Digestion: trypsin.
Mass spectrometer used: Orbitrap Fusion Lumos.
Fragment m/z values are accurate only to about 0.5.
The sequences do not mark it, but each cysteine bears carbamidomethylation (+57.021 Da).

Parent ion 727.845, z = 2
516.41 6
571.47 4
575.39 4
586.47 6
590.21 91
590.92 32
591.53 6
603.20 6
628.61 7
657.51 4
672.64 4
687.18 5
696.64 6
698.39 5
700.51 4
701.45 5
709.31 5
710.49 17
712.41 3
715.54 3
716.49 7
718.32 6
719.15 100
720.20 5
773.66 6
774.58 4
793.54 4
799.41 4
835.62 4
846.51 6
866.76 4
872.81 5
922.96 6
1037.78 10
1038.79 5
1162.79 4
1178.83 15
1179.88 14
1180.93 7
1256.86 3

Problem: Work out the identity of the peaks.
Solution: 516.41: b5-NH3 | 575.39: y5 | 628.61: y11²⁺ | 715.54: b7-H2O | 716.49: b7-NH3 | 719.15: precursor-H2O²⁺ | 835.62: y7 | 1037.78: y9 | 1038.79: y9 iso1 | 1162.79: b11-NH3

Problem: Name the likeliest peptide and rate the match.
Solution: QAAM(ox)DSLFEAVEK, probability 0.99

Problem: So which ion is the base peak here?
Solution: Ion: precursor-H2O²⁺. m/z: 719.15. Corresponds to the whole peptide after loss of water.

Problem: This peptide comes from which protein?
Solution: glycerol-3-phosphate dehydrogenase (SELMODRAFT_428022, D8T1G4), residues 50 to 62 (other genes whose proteins hold it: 1).